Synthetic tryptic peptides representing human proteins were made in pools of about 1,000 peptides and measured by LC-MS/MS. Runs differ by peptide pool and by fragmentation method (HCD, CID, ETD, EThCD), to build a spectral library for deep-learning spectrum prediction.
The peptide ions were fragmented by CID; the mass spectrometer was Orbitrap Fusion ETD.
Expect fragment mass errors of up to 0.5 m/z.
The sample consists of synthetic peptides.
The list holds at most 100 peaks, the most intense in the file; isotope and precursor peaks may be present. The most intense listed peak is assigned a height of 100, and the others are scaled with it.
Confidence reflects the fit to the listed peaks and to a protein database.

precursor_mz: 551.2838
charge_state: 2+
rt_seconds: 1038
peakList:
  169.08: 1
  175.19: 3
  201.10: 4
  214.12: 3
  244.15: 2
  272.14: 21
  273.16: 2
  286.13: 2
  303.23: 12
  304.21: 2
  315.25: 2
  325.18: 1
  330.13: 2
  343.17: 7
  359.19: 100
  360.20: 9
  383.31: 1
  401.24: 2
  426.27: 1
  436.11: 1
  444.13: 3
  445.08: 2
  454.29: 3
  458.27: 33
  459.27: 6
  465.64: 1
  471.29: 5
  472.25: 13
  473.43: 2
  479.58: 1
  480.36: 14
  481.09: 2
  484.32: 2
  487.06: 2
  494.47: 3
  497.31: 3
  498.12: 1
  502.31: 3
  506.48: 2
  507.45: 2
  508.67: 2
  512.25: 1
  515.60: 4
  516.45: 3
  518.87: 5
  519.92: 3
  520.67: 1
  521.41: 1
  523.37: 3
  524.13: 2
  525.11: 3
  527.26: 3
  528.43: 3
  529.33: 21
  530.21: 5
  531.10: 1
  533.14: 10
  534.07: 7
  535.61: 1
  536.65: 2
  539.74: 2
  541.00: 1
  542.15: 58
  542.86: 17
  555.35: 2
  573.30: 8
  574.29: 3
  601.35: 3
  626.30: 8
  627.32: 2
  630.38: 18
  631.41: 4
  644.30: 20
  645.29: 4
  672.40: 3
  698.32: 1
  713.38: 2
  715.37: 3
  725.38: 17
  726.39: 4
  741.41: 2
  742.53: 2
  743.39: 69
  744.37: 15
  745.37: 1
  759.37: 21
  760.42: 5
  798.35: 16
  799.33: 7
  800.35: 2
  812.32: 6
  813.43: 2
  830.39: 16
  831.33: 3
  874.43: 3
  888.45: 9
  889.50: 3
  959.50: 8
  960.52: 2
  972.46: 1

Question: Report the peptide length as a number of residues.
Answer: 11 residues in total.

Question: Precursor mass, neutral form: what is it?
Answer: M = (m/z − 1.00728) × 2 = 1100.553 Da.

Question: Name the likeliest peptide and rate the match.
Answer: AAAEETAVSPR
Confidence: confident

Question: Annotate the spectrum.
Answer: 175.19 [y1], 272.14 [y2], 359.19 [y3], 458.27 [y4], 529.33 [y5], 630.38 [y6], 759.37 [y7], 888.45 [y8], 959.50 [y9], 480.36 [y9++], 214.12 [b3], 343.17 [b4], 472.25 [b5], 573.30 [b6], 644.30 [b7], 743.39 [b8], 830.39 [b9], 454.29 [b5-H2O], 626.30 [b7-H2O], 725.38 [b8-H2O], 812.32 [b9-H2O], 715.37 [a8], 542.15 [precursor-H2O++], 360.20 [y3 iso1], 459.27 [y4 iso1], 473.43 [b5 iso1], 530.21 [y5 iso1], 574.29 [b6 iso1], 627.32 [b7-H2O iso1], 631.41 [y6 iso1], 645.29 [b7 iso1], 726.39 [b8-H2O iso1], 744.37 [b8 iso1], 760.42 [y7 iso1], 813.43 [b9-H2O iso1], 831.33 [b9 iso1], 889.50 [y8 iso1], 960.52 [y9 iso1]